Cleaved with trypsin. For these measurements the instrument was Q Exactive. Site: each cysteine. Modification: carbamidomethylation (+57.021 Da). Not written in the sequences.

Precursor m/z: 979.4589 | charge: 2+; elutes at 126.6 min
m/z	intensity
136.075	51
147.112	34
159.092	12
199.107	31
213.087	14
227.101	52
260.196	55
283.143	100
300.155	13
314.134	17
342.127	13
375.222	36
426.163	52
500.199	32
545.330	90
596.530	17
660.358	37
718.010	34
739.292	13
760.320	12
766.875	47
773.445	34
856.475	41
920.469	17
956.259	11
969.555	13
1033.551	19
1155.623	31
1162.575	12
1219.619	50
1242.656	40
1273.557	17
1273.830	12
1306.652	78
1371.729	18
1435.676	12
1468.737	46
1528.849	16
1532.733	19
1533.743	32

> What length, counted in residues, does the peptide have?
Residue count: 17.

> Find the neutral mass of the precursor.
1956.903 Da, the result of (m/z minus 1.00728) times 2.

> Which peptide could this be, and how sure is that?
FYDPESGEIM(+15.99)IDGIDIK (99%)

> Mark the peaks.
147.112 = y1 | 260.196 = y2 | 375.222 = y3 | 545.330 = y5 | 660.358 = y6 | 773.445 = y7 | 920.469 = y8 | 1033.551 = y9 | 1219.619 = y11 | 1306.652 = y12 | 1435.676 = y13 | 1532.733 = y14 | 766.875 = y14^2 | 426.163 = b3 | 739.292 = b6 | 856.475 = y8-CH4SO | 969.555 = y9-CH4SO | 1155.623 = y11-CH4SO | 1242.656 = y12-CH4SO | 1468.737 = y14-CH4SO | 283.143 = a2 | 199.107 = PE-CO internal | 213.087 = DP internal | 227.101 = PE internal | 300.155 = GEI internal | 314.134 = PES internal | 342.127 = DPE internal | 500.199 = PESGE internal | 136.075 = immonium Y | 1533.743 = y14 isotope

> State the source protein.
ABCB1 (MEDL_34698, A0A8S3SN35), residues 911 to 927; the same sequence is also encoded elsewhere (other genes: 1).